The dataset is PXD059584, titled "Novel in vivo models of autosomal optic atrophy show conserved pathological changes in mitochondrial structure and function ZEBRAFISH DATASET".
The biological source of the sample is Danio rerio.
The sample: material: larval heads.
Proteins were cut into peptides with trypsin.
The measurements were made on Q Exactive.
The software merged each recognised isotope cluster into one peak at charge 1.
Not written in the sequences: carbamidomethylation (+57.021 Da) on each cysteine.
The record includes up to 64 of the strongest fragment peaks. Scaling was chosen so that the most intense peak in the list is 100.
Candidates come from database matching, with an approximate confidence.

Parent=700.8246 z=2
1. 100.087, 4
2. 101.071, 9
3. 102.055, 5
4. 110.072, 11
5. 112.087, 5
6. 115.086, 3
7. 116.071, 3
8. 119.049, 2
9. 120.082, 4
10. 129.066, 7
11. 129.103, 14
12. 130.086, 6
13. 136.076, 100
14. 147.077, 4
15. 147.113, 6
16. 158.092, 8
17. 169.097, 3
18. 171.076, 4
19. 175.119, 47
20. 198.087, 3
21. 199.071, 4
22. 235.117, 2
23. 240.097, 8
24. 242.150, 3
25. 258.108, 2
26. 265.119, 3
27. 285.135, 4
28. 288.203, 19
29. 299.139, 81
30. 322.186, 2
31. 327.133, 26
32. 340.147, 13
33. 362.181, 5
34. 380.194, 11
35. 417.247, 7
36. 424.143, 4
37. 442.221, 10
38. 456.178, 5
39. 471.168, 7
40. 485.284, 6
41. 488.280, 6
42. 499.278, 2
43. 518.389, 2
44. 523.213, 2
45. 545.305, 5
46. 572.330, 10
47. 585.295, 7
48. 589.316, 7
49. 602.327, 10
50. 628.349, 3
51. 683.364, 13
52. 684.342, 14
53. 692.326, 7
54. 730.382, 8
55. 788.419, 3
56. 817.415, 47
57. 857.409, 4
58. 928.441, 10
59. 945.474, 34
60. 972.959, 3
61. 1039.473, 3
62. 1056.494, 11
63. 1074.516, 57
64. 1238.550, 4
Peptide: YYEQSQNAEIR - 99%
Mods: none
Mass error: -1.5 ppm
Share of listed intensity explained: 68%
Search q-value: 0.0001
Order taken from the database: none
Peak assignments: Imm-Y = 136.076; a2 = 299.139; y9 = 1074.516; y1 = 175.119; y7 = 817.415; y8 = 945.474; b2 = 327.133; y2 = 288.203; y5 = 602.327; y8-NH3 = 928.441; Imm-Q = 101.071; y6 = 730.382; y1-NH3 = 158.092; internal EQ-H2O = 240.097; y5-NH3 = 585.295; y3 = 417.247; y4 = 488.280; b3 = 456.178; Imm-E = 102.055; Imm-R-NH3 = 112.087; internal EQ = 258.108